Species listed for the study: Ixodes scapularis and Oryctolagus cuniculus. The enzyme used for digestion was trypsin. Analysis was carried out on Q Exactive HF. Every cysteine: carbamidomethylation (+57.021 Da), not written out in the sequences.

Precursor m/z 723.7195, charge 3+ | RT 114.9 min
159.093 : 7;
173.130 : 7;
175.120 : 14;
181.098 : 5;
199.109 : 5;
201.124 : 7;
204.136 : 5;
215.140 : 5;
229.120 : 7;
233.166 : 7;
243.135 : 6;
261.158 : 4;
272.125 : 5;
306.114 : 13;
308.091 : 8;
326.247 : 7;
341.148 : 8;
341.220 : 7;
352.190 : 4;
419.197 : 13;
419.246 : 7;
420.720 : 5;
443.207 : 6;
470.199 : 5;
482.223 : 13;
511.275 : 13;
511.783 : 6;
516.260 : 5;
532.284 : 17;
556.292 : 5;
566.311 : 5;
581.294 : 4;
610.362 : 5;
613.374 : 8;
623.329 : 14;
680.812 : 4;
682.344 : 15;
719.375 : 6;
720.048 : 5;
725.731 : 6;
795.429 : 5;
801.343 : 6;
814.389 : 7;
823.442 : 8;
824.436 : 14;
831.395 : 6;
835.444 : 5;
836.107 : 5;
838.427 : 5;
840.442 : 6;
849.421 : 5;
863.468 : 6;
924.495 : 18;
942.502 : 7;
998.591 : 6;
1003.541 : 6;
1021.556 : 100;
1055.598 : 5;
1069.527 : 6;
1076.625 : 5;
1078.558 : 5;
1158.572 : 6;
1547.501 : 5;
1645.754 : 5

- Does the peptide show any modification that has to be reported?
  Yes, it carries oxidation on M3.

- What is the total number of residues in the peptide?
  Residue count: 20.

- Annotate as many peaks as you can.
  175.12 = y1; 419.25 = y3; 566.31 = y4; 623.33 = y5; 823.44 = y7; 924.50 = y8; 1021.56 = y9; 511.28 = y9^2; 306.11 = b3; 419.20 = b4; 532.28 = b5; 1003.54 = y9-H2O; 831.40 = b8-H2O; 173.13 = int. TV-CO; 181.10 = int. PT-H2O; 199.11 = int. PT; 201.12 = int. TV; 229.12 = int. ID

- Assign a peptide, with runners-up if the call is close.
  SAM[Oxidation]LIDTTVTVPTVTGFPFR
Match probability: 99%
Competing matches: none in contention

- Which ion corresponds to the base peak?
  The peak at m/z 1021.556 is y9: the last 9 residues (PTVTGFPFR), charge 1+.

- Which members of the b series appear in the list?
  b3, b4 and b5.

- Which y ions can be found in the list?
  y1, y3, y4, y5, y7, y8 and y9.